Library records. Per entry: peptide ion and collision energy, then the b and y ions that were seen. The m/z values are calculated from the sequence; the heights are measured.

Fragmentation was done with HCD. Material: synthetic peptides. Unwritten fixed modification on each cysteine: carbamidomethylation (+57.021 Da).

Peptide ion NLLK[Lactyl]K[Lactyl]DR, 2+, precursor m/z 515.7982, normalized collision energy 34
    175.12 (rel. 28) [y(1)]
    228.13 (rel. 40) [b(2)]
    290.15 (rel. 16) [y(2)]
    341.22 (rel. 4) [b(3)]
    345.69 (rel. 12) [y(4)(2+)]
    402.23 (rel. 28) [y(5)(2+)]
    490.26 (rel. 66) [y(3)]
    690.38 (rel. 100) [y(4)]
    803.46 (rel. 81) [y(5)]

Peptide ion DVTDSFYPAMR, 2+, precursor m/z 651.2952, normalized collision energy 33
    175.12 (rel. 67) [y(1)]
    215.10 (rel. 52) [b(2)]
    316.15 (rel. 28) [b(3)]
    431.18 (rel. 11) [b(4)]
    474.25 (rel. 100) [y(4)]
    637.31 (rel. 68) [y(5)]
    784.38 (rel. 53) [y(6)]
    871.41 (rel. 90) [y(7)]
    986.44 (rel. 77) [y(8)]
    1087.49 (rel. 91) [y(9)]

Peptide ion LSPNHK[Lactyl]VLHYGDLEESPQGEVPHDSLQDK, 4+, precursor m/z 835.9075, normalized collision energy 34
    147.11 (rel. 10) [y(1)]
    201.12 (rel. 13) [b(2)]
    252.14 (rel. 4) [y(4)(2+)]
    262.14 (rel. 9) [y(2)]
    390.20 (rel. 3) [y(3)]
    421.70 (rel. 17) [y(7)(2+)]
    470.23 (rel. 42) [y(8)(2+)]
    483.90 (rel. 2) [y(13)(3+)]
    503.28 (rel. 2) [y(4)]
    519.76 (rel. 4) [y(9)(2+)]
    549.28 (rel. 6) [b(5)]
    549.81 (rel. 5) [b(9)(2+)]
    590.31 (rel. 13) [y(5)]
    705.34 (rel. 18) [y(6)]
    706.35 (rel. 7) [b(18)(3+)]
    717.36 (rel. 14) [b(12)(2+)]
    725.35 (rel. 19) [y(13)(2+)]
    725.36 (rel. 19) [b(19)(3+)]
    749.39 (rel. 3) [b(6)]
    768.87 (rel. 5) [y(14)(2+)]
    773.90 (rel. 6) [b(13)(2+)]
    794.03 (rel. 2) [y(21)(3+)]
    838.43 (rel. 19) [b(14)(2+)]
    842.40 (rel. 16) [y(7)]
    848.46 (rel. 10) [b(7)]
    902.95 (rel. 15) [b(15)(2+)]
    939.45 (rel. 100) [y(8)]
    946.46 (rel. 23) [b(16)(2+)]
    961.55 (rel. 10) [b(8)]
    1038.52 (rel. 10) [y(9)]
    1040.48 (rel. 5) [y(19)(2+)]
    1098.61 (rel. 4) [b(9)]
    1152.05 (rel. 5) [b(20)(2+)]
    1224.59 (rel. 15) [y(11)]
    1433.72 (rel. 3) [b(12)]
    1449.70 (rel. 9) [y(13)]
    1536.73 (rel. 3) [y(14)]

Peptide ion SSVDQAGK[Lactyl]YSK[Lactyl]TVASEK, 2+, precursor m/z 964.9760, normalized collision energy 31
    147.11 (rel. 34) [y(1)]
    175.07 (rel. 30) [b(2)]
    274.14 (rel. 18) [b(3)]
    276.16 (rel. 18) [y(2)]
    363.19 (rel. 43) [y(3)]
    389.17 (rel. 45) [b(4)]
    434.22 (rel. 50) [y(4)]
    517.23 (rel. 16) [b(5)]
    533.29 (rel. 24) [y(5)]
    588.26 (rel. 34) [b(6)]
    634.34 (rel. 55) [y(6)]
    645.28 (rel. 1) [b(7)]
    671.35 (rel. 4) [y(11)(2+)]
    770.90 (rel. 7) [y(13)(2+)]
    827.40 (rel. 8) [b(15)(2+)]
    834.46 (rel. 28) [y(7)]
    845.40 (rel. 9) [b(8)]
    921.49 (rel. 93) [y(8)]
    1008.46 (rel. 5) [b(9)]
    1084.55 (rel. 100) [y(9)]
    1284.67 (rel. 16) [y(10)]
    1295.61 (rel. 1) [b(11)]
    1341.69 (rel. 72) [y(11)]
    1412.73 (rel. 65) [y(12)]
    1655.81 (rel. 9) [y(14)]

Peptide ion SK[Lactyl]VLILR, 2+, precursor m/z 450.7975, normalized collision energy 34
    175.12 (rel. 24) [y(1)]
    288.16 (rel. 36) [b(2)]
    288.20 (rel. 9) [y(2)]
    387.22 (rel. 10) [b(3)]
    401.29 (rel. 13) [y(3)]
    407.28 (rel. 1) [y(6)(2+)]
    500.31 (rel. 1) [b(4)]
    514.37 (rel. 53) [y(4)]
    613.44 (rel. 100) [y(5)]
    813.56 (rel. 3) [y(6)]

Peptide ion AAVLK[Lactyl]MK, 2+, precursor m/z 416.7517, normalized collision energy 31
    143.08 (rel. 61) [b(2)]
    147.11 (rel. 26) [y(1)]
    242.15 (rel. 29) [b(3)]
    278.15 (rel. 26) [y(2)]
    296.18 (rel. 5) [y(4)(2+)]
    345.71 (rel. 10) [y(5)(2+)]
    355.23 (rel. 1) [b(4)]
    381.23 (rel. 7) [y(6)(2+)]
    478.27 (rel. 73) [y(3)]
    555.35 (rel. 2) [b(5)]
    591.35 (rel. 100) [y(4)]
    686.39 (rel. 11) [b(6)]
    690.42 (rel. 70) [y(5)]
    761.46 (rel. 20) [y(6)]

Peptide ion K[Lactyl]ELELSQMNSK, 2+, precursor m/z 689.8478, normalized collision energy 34
    147.11 (rel. 62) [y(1)]
    234.14 (rel. 100) [y(2)]
    479.23 (rel. 79) [y(4)]
    607.29 (rel. 27) [y(5)]
    807.40 (rel. 56) [y(7)]
    936.45 (rel. 73) [y(8)]

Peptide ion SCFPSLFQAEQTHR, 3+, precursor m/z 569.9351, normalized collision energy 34
    175.12 (rel. 54) [y(1)]
    248.07 (rel. 89) [b(2)]
    312.18 (rel. 13) [y(2)]
    371.19 (rel. 4) [y(6)(2+)]
    395.14 (rel. 8) [b(3)]
    413.23 (rel. 13) [y(3)]
    508.75 (rel. 15) [y(8)(2+)]
    541.28 (rel. 28) [y(4)]
    565.29 (rel. 6) [y(9)(2+)]
    608.81 (rel. 11) [y(10)(2+)]
    657.33 (rel. 50) [y(11)(2+)]
    670.33 (rel. 39) [y(5)]
    692.31 (rel. 4) [b(6)]
    730.87 (rel. 21) [y(12)(2+)]
    741.36 (rel. 100) [y(6)]
    869.42 (rel. 76) [y(7)]
    1016.49 (rel. 77) [y(8)]
    1129.57 (rel. 26) [y(9)]
    1216.61 (rel. 39) [y(10)]
    1313.66 (rel. 5) [y(11)]

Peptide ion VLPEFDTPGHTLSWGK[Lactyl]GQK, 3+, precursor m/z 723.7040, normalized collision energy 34
    147.11 (rel. 75) [y(1)]
    213.16 (rel. 62) [b(2)]
    275.17 (rel. 16) [y(2)]
    332.19 (rel. 62) [y(3)]
    488.27 (rel. 9) [y(8)(2+)]
    532.31 (rel. 18) [y(4)]
    589.33 (rel. 60) [y(5)]
    607.32 (rel. 25) [y(10)(2+)]
    684.36 (rel. 89) [y(12)(2+)]
    734.88 (rel. 41) [y(13)(2+)]
    775.41 (rel. 48) [y(6)]
    792.39 (rel. 25) [y(14)(2+)]
    862.44 (rel. 100) [y(7)]
    865.93 (rel. 56) [y(15)(2+)]
    930.45 (rel. 38) [y(16)(2+)]
    956.47 (rel. 9) [b(9)]
    975.53 (rel. 72) [y(8)]
    978.98 (rel. 56) [y(17)(2+)]
    1076.57 (rel. 80) [y(9)]
    1213.63 (rel. 14) [y(10)]
    1270.65 (rel. 14) [y(11)]
    1367.71 (rel. 80) [y(12)]

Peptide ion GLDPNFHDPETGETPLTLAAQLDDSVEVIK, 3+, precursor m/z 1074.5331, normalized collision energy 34
    147.11 (rel. 19) [y(1)]
    171.11 (rel. 8) [b(2)]
    260.20 (rel. 6) [y(2)]
    383.19 (rel. 6) [b(4)]
    705.30 (rel. 17) [b(13)(2+)]
    755.83 (rel. 39) [b(14)(2+)]
    1115.08 (rel. 10) [y(21)(2+)]
    1614.89 (rel. 100) [y(15)]
    1711.95 (rel. 11) [y(16)]
    1813.00 (rel. 10) [y(17)]